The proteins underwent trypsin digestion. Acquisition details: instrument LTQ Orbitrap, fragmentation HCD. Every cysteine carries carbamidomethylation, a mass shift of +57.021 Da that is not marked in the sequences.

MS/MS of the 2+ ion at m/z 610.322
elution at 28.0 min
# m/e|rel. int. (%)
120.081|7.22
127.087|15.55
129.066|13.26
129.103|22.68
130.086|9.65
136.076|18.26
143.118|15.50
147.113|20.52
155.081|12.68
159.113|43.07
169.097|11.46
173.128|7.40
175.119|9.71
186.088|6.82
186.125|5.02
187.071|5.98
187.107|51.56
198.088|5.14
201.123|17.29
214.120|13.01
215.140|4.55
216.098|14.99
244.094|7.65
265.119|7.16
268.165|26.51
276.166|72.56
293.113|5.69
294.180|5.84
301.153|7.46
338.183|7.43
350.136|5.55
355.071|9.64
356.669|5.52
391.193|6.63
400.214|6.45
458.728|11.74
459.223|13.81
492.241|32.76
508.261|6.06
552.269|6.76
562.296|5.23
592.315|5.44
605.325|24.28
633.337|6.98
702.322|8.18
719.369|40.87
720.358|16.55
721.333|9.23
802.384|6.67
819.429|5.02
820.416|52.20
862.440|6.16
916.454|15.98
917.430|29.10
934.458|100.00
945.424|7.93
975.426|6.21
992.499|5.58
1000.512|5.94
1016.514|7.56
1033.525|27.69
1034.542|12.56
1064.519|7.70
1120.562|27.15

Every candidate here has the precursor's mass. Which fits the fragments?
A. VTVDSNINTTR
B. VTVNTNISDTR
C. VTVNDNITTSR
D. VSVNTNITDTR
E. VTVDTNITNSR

Pick D, VSVNTNITDTR.

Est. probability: 99%
Fragment annotation:
m/z 934.46: y8
m/z 276.17: y2
m/z 820.42: y7
m/z 187.11: b2
m/z 159.11: a2
m/z 719.37: y6
m/z 492.24: y4
m/z 917.43: y8-NH3
m/z 1033.53: y9
m/z 1120.56: y10
m/z 268.17: b3-H2O
m/z 605.33: y5
m/z 916.45: y8-H2O
m/z 216.10: NT internal
m/z 459.22: y8-NH3 2+
m/z 214.12: VN internal
m/z 458.73: y8-H2O 2+
m/z 169.10: b2-H2O
m/z 175.12: y1
m/z 552.27: y10-NH3 2+
m/z 391.19: y3
m/z 400.21: b4
m/z 508.26: y9-H2O 2+
m/z 198.09: NT-H2O internal
m/z 186.13: VN-CO internal
m/z 215.14: IT internal